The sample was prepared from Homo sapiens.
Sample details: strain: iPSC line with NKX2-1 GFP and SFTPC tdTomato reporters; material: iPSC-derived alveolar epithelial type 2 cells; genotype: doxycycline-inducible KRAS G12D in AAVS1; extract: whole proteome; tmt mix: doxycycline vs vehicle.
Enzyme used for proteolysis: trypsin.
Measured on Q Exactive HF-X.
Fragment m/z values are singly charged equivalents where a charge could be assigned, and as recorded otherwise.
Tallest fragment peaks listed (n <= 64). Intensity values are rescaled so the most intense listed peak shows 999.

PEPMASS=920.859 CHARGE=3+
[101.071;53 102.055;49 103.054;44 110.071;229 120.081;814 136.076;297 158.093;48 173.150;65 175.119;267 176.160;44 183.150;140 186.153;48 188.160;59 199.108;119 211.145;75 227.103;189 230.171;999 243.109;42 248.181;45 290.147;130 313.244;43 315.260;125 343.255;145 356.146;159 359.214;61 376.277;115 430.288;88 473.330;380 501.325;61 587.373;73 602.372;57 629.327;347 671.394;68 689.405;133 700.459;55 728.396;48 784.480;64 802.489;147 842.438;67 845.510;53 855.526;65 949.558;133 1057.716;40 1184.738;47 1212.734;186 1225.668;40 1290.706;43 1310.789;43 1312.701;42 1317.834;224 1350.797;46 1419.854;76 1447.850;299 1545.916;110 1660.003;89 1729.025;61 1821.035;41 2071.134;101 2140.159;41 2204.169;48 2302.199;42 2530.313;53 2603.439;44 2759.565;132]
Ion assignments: 376.277 is y1 +K(+229.16), 473.330 is y2 +P, 587.373 is y3 +N, 700.459 is y4 +L, 1057.716 is y5 +K(+229.16), 1317.834 is y7 +PY, 343.255 is b1 +(+229.16)-I, 430.288 is b2 +S, 501.325 is b3 +A, 602.372 is b4 +T, 689.405 is b5 +S, 802.489 is b6 +I, 949.558 is b7 +F, 1225.668 is b9 +FE, 1312.701 is b10 +S, 671.394 is b5-H2O, 784.480 is b6-H2O, 315.260 is a1, 845.510 is internal PYK(+229.16)LN, 102.055 is E immonium, 120.081 is F immonium, 136.076 is Y immonium, 230.171 is intact tag
Match: (+229.16)-ISATSIFFESMPYK(+229.16)LNPK(+229.16) (confidence 0.99)
Mods: a TMT 6/10/11-plex tag on the N-terminus, a TMT 6/10/11-plex tag on K14 and a TMT 6/10/11-plex tag on K18
Calculated monoisotopic mass: 2759.5540 Da
Share of listed intensity explained: 52%
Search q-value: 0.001
Protein: Serine hydroxymethyltransferase, mitochondrial (SHMT2, P34897)
Protein positions: 183-200